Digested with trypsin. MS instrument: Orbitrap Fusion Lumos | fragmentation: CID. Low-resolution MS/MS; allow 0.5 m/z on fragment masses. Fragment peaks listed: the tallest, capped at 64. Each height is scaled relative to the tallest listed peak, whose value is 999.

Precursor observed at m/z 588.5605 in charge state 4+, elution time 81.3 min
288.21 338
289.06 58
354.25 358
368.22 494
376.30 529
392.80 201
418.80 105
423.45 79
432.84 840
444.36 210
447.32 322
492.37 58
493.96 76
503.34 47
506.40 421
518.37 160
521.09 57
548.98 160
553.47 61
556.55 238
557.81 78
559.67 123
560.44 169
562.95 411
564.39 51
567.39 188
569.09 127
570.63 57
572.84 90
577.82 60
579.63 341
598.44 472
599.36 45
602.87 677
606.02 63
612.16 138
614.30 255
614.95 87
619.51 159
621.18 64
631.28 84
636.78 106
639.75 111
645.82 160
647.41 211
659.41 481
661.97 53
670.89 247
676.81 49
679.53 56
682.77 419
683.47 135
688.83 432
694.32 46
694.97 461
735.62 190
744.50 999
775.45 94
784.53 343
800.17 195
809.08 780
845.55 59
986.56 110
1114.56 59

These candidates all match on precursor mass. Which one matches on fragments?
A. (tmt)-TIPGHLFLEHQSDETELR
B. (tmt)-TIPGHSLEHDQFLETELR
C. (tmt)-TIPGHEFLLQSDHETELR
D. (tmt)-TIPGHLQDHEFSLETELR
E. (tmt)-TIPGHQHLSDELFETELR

Chosen: C ((tmt)-TIPGHEFLLQSDHETELR).

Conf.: confident, 99%
Labelled peaks: 288.21 is y2; 518.37 is y4; 647.41 is y5; 392.80 is y6²⁺; 986.56 is y8; 493.96 is y8²⁺; 1114.56 is y9; 557.81 is y9²⁺; 614.30 is y10²⁺; 670.89 is y11²⁺; 744.50 is y12²⁺; 809.08 is y13²⁺; 636.78 is y16³⁺; 444.36 is b2; 598.44 is b4; 368.22 is b5²⁺; 432.84 is b6²⁺; 506.40 is b7²⁺; 562.95 is b8²⁺; 619.51 is b9²⁺; 683.47 is b10²⁺; 569.09 is b13³⁺; 612.16 is b14³⁺; 645.82 is b15³⁺; 688.83 is b16³⁺; 548.98 is y9-H2O²⁺; 661.97 is y11-H2O²⁺; 800.17 is y13-H2O²⁺; 775.45 is b12-H2O²⁺; 735.62 is b5 or y12-H2O²⁺; 784.53 is y6 or b12²⁺; 599.36 is b4 13C